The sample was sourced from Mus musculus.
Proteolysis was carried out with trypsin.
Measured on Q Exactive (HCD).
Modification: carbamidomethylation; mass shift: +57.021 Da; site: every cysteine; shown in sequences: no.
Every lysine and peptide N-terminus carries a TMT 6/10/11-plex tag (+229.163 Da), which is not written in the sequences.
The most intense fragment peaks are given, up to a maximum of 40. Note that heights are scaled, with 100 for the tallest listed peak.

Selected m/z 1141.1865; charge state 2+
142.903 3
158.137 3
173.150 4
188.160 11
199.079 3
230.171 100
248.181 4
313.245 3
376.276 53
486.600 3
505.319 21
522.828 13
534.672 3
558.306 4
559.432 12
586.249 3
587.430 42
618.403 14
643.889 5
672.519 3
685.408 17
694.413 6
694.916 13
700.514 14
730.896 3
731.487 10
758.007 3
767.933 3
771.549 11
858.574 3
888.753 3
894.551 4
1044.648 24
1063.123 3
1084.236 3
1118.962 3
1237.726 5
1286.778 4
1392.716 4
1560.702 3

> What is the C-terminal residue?
Lysine, symbol K.

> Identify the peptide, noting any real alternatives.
{"KLASADIETYLLEK": "99%"}

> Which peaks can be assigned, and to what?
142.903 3 ?
158.137 3 ?
173.150 4 ?
188.160 11 ?
199.079 3 ?
230.171 100 whole tag
248.181 4 ?
313.245 3 ?
376.276 53 y1
486.600 3 ?
505.319 21 y2
522.828 13 ?
534.672 3 ?
558.306 4 ?
559.432 12 a1
586.249 3 ?
587.430 42 b1
618.403 14 y3
643.889 5 b8++
672.519 3 a2
685.408 17 b9-H2O++
694.413 6 b9++
694.916 13 ?
700.514 14 b2
730.896 3 ?
731.487 10 y4
758.007 3 ?
767.933 3 ?
771.549 11 b3
858.574 3 ?
888.753 3 ?
894.551 4 y5
1044.648 24 b6
1063.123 3 ?
1084.236 3 ?
1118.962 3 ?
1237.726 5 y8
1286.778 4 b8
1392.716 4 ?
1560.702 3 ?

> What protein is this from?
Myosin-2 (Myh2, G3UW82), residues 260 to 273 (other genes whose proteins hold it: 7).

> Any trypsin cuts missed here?
Yes, 1: after K1.

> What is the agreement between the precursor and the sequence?
m/z calculated: 1141.1847. Resulting error: +1.5 ppm.